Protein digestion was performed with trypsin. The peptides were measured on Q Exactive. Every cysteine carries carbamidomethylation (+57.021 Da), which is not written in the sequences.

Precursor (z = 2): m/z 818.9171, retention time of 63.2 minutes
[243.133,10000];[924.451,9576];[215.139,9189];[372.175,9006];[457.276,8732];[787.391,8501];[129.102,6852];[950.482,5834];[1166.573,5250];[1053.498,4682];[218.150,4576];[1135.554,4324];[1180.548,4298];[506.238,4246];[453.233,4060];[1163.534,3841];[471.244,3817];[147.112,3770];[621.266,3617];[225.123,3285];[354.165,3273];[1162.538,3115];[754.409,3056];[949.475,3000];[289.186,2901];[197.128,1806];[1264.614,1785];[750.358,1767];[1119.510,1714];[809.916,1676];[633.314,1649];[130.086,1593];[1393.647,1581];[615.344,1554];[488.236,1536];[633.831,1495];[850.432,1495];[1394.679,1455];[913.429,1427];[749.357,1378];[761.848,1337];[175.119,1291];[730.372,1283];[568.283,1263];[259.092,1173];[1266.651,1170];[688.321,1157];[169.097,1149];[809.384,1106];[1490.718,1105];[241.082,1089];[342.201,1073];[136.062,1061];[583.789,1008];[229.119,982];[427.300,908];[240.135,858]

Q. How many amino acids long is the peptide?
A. It contains 16 residues.

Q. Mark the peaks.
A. 147.112 y(1), 218.150 y(2), 289.186 y(3), 457.276 y(5), 615.344 y(7), 730.372 y(8), 787.391 y(9), 924.451 y(10), 1053.498 y(11), 1166.573 y(12), 583.789 y(12)++, 1394.679 y(14), 243.133 b(2), 372.175 b(3), 471.244 b(4), 850.432 b(7), 1180.548 b(11), 1490.718 b(15), 129.102 y(1)-H2O, 130.086 y(1)-NH3, 225.123 b(2)-H2O, 354.165 b(3)-H2O, 453.233 b(4)-H2O, 1162.538 b(11)-H2O, 215.139 a(2), 169.097 internal AP, 229.119 internal EV, 240.135 internal APA, 342.201 internal IEV, 1163.534 b(11)-H2O isotope

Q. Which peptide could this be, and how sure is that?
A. EIEVLEHGDSAPAAAK
Match probability: 90%
Other candidates: none
Probably co-isolated: LEEEGQSLKDEMAR (2+, m/z 817.89): 175.119 y(1), 506.238 y(4), 621.266 y(5), 749.357 y(6), 949.475 y(8)